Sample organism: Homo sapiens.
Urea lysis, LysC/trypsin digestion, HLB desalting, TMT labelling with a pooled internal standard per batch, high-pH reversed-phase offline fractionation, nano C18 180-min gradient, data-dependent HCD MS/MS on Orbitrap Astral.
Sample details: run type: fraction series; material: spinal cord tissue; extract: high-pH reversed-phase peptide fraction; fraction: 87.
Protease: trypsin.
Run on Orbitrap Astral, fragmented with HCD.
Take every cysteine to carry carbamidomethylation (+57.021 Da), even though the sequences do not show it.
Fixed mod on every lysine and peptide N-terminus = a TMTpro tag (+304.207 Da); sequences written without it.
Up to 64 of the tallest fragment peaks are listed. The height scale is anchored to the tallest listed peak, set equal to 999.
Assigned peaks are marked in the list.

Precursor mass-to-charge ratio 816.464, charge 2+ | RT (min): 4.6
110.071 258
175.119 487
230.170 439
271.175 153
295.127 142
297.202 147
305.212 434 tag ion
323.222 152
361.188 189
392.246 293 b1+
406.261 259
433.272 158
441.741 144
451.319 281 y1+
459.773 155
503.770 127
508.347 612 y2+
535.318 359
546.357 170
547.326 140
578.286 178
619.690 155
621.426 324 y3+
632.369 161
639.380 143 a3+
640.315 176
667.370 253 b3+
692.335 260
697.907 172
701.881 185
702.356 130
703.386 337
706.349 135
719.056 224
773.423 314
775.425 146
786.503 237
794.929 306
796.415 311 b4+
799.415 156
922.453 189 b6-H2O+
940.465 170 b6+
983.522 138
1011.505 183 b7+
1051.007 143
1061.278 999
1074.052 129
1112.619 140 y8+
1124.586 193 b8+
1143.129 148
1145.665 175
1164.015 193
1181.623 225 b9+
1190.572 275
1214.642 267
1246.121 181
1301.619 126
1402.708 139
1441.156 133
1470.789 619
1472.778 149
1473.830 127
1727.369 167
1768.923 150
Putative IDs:
1. SQFEGSALGK - 0.99
Monoisotopic mass: 1630.9176 Da
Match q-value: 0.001
Source protein: Apolipoprotein A-I (APOA1, P02647)
Residues: 55-64
Species: Homo sapiens
Observed mass: 1630.913 Da